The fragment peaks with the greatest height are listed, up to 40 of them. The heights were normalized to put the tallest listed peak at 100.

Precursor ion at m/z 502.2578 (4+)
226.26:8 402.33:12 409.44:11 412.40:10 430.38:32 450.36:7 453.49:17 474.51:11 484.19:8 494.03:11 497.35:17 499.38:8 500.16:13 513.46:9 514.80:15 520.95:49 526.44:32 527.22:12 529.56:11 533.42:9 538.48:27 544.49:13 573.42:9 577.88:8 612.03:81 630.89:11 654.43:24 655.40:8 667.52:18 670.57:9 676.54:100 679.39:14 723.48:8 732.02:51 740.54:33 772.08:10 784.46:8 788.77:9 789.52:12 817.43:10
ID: KTTVPQEFQREEMVQR
Chance of being right: 0.99
PTMs: none | Mass error: -1.5 ppm | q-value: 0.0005 | Protein: Nestin (NES, A0A6J0U1R6) | Protein positions: 1855-1870 | Taxon: Pogona vitticeps | Neutral mass: 2005.002 Da | Stretches of unproven order: K1-V4, R10-E12, V14-R16
Annotation: 676.54 (y10^2) | 612.03 (y9^2) | 740.54 (y11^2) | 526.44 (y12^3) | 430.38 (b4) | 538.48 (y8^2) | 402.33 (y3) | 474.51 (y7^2) | 412.40 (b4-H2O) | 533.42 (y4) | 784.46 (b7)

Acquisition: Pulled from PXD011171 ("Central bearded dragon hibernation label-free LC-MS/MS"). Species of origin: Pogona vitticeps. Cleaved with trypsin. Mass spectrometer used: Orbitrap Fusion Lumos. Fragment m/z values are accurate only to about 0.5.